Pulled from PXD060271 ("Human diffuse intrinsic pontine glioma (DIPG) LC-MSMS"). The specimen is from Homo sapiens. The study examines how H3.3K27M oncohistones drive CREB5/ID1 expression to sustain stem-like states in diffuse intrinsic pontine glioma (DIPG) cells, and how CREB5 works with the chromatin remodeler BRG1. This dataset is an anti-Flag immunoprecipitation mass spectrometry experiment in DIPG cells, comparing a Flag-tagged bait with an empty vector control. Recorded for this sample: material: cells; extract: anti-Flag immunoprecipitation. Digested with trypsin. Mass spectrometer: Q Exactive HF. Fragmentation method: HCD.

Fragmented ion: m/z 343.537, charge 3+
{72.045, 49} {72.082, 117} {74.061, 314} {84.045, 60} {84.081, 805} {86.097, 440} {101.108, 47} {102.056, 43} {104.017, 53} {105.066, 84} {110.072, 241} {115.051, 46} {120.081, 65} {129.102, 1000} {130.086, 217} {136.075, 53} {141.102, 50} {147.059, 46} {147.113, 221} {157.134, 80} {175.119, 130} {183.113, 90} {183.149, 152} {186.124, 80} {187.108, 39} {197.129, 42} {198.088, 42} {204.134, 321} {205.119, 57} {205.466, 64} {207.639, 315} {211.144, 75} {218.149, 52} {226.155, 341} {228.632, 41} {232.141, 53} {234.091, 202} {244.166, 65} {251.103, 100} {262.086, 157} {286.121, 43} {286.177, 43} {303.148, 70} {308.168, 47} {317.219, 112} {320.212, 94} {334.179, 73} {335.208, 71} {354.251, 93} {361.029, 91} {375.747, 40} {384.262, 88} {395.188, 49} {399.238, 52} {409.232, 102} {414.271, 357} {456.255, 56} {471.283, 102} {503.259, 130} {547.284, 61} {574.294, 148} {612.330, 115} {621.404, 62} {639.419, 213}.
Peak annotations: y1 = 147.113; y1^2 = 74.061; y2 = 204.134; y3 = 317.219; y4 = 414.271; y4^2 = 207.639; y6 = 639.419; y6^2 = 320.212; y7^2 = 384.262; y8^2 = 471.283; b2 = 262.086; b5^2 = 308.168; y1-H2O = 129.102; y1-NH3 = 130.086; y2-H2O = 186.124; y2-NH3 = 187.108; y7-NH3^2 = 375.747; a2 = 234.091; internal KPK = 354.251; K-NH3 immonium = 84.081; L/I immonium = 86.097; K immonium = 101.108
Candidates:
1) SC[+71.0371]KPKPIGK (90%)
Elemental formula: C45H81N13O12S | Calculated monoisotopic mass: 1027.5848 Da | Cleavages seen: 7 of 8 | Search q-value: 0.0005 | Source protein: C-1-tetrahydrofolate synthase, cytoplasmic (MTHFD1, P11586) | Position in protein: 325-333 | Protein's organism: Homo sapiens | Measured neutral mass: 1027.589 Da